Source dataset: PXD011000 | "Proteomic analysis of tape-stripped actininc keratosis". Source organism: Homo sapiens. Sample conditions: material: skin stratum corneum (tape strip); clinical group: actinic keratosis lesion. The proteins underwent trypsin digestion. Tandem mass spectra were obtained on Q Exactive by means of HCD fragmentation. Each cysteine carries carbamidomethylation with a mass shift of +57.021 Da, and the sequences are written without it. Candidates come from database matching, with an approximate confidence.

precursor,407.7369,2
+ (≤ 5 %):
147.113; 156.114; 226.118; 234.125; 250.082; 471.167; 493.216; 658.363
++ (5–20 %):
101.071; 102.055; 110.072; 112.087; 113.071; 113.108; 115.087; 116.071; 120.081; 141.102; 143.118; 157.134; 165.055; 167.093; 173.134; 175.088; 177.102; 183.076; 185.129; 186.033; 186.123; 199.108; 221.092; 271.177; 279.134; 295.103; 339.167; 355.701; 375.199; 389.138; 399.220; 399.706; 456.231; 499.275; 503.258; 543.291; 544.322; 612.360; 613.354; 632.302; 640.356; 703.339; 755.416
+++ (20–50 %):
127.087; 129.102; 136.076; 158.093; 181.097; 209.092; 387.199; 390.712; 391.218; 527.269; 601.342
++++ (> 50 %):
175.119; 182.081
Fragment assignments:
* 175.119 = y1
* 601.342 = y5
* 658.363 = y6
* 456.231 = b4
* 527.269 = b5
* 640.356 = b6
* 158.093 = y1-NH3
* 271.177 = y2-NH3
* 499.275 = a5
* 612.360 = a6
* 399.220 = p-NH3²⁺
* 101.071 = imm Q
* 112.087 = imm R-NH3
Proposed sequence: RGQNALR [98%]
Elemental formula: C32H59N15O10
Intensity explained: 27%
Bond coverage: 5 of 6
Specificity: one end was not made by the enzyme
Order taken from the database: Q3-N4